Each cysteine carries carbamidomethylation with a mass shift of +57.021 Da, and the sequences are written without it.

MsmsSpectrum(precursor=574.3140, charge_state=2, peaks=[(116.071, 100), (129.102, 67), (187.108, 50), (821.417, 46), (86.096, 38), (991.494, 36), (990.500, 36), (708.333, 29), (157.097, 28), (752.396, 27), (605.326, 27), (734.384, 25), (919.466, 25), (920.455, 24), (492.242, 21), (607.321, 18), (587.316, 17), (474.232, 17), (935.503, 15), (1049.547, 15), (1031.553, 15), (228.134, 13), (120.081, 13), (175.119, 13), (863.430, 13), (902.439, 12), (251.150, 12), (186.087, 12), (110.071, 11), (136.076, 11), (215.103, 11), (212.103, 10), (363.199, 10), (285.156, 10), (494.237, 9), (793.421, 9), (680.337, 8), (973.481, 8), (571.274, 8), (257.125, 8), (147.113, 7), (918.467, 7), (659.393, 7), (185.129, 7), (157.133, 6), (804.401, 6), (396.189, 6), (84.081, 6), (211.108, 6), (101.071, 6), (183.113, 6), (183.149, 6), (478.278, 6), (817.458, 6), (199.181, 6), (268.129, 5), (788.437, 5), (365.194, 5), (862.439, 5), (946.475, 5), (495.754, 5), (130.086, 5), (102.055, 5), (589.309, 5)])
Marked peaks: -
Best candidate: no reliable match
Precursor neutral mass: 1146.613 Da

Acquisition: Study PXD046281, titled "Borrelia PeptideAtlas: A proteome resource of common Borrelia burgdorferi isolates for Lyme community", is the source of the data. Sample: Borreliella burgdorferi. Recorded for this sample: run type: fraction series; strain: B31-5A4; extract: total proteome, high pH reversed-phase fractionation; fraction: fraction 1.